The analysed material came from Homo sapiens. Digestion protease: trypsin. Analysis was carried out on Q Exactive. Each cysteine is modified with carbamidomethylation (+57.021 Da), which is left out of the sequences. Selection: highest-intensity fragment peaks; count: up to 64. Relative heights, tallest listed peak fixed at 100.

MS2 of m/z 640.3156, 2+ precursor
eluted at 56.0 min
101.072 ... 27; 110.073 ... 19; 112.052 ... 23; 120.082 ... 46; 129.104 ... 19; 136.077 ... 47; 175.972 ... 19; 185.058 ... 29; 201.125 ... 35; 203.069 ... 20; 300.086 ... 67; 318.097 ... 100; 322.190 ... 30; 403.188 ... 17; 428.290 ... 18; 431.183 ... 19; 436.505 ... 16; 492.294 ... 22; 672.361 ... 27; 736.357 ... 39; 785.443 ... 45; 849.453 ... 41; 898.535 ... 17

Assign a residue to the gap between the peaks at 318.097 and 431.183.
A difference of 113.086 is observed; it matches leucine or isoleucine (L/I), residue mass 113.084.

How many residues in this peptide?
Residue count: 11.

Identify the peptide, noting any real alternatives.
DSDIIEDVM[Oxidation]VK (0.99)

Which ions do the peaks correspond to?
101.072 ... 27 n/a; 110.073 ... 19 n/a; 112.052 ... 23 n/a; 120.082 ... 46 n/a; 129.104 ... 19 y1-18; 136.077 ... 47 n/a; 175.972 ... 19 n/a; 185.058 ... 29 b2-18; 201.125 ... 35 n/a; 203.069 ... 20 b2; 300.086 ... 67 b3-18; 318.097 ... 100 b3; 322.190 ... 30 n/a; 403.188 ... 17 a4; 428.290 ... 18 y4-64; 431.183 ... 19 b4; 436.505 ... 16 n/a; 492.294 ... 22 y4; 672.361 ... 27 y6-64; 736.357 ... 39 y6; 785.443 ... 45 n/a; 849.453 ... 41 y7; 898.535 ... 17 y8-64

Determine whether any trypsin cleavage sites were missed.
Zero.